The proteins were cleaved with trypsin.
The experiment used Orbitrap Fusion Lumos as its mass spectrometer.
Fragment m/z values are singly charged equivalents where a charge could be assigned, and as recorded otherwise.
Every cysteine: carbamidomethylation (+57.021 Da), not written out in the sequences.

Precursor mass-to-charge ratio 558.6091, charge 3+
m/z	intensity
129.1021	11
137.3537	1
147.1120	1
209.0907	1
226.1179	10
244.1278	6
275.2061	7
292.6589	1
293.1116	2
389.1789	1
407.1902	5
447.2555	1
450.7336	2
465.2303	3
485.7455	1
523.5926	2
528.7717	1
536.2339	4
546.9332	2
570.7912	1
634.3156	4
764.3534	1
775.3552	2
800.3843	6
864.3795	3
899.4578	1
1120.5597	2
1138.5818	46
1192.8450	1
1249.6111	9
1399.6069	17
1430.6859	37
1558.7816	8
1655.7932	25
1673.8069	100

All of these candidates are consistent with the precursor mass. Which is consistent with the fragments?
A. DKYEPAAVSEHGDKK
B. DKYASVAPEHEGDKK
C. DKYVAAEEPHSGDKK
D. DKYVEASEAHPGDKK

It is A, DKYEPAAVSEHGDKK.

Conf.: 99%
Assignments:
147.1120  y1
275.2061  y2
447.2555  y4
292.6589  y5++
800.3843  y7
899.4578  y8
485.7455  y9++
1138.5818  y11
634.3156  y12++
1430.6859  y13
1558.7816  y14
244.1278  b2
407.1902  b3
536.2339  b4
775.3552  b7
1399.6069  b13
764.3534  b14++
129.1021  y1-H2O
1120.5597  y11-H2O
1249.6111  y12-H2O
226.1179  b2-H2O
389.1789  b3-H2O
1673.8069  parent
293.1116  internal-YE